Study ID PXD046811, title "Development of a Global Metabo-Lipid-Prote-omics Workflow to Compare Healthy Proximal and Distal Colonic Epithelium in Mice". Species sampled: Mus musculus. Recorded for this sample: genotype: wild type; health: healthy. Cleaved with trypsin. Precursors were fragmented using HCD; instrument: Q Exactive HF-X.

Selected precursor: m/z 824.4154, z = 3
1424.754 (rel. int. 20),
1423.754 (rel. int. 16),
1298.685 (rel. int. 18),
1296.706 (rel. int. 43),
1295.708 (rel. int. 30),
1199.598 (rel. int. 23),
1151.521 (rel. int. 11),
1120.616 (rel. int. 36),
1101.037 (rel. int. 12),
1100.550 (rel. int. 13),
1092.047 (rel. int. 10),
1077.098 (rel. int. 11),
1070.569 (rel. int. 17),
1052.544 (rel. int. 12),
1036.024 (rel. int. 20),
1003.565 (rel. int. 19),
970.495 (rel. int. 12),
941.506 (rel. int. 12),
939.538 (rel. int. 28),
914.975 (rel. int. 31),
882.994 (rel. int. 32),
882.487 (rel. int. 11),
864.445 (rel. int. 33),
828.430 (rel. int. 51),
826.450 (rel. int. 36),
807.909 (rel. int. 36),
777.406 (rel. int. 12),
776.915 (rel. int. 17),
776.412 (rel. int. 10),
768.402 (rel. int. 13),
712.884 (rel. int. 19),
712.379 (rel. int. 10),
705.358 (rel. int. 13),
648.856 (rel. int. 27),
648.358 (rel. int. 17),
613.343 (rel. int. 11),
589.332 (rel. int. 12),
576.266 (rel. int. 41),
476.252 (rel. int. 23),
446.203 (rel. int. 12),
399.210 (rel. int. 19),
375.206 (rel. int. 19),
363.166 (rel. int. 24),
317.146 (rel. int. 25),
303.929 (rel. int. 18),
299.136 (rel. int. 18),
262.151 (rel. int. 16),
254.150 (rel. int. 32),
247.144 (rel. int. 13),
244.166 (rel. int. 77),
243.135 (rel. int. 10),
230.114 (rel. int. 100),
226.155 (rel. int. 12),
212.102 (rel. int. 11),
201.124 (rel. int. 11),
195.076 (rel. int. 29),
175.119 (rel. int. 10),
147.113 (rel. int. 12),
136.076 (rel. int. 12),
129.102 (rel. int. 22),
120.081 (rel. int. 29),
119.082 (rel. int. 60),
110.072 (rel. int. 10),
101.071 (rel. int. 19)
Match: ASLENQTLSTQVEELSQTLHSR (99%)
Molecular formula: C102H171N31O40
Calculated mass: 2470.2300 Da
Explained intensity: 37%
Backbone bonds with an ion: 14 of 21
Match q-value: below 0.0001
Protein's organism: Mus musculus
Precursor neutral mass: 2470.224 Da
Order not fixed by the main ion series: A1-L3, N5-Q6, S9-Q11, S16-Q17, T18-L19
Explained peaks:
y1 +R 175.12
y2 +S 262.15
y3 +H 399.21
y5 +TL 613.34
y7 +SQ 828.43
y8 +L 941.51
y9 +E 1070.57
y10 +E 1199.60
y11 +V 1298.69
y14++ +STQ 807.91
y15++ +L 864.45
y16++ +T 914.98
y18++ +NQ 1036.02
y19++ +E 1100.55
y9-H2O 1052.54
y12-NH3++ 705.36
y17-NH3++ 970.50
y19-NH3++ 1092.05
b3-H2O 254.15
a3 244.17
internal-STQ-H2O 299.14
internal-STQ 317.15
Imm-Q 101.07
Imm-H 110.07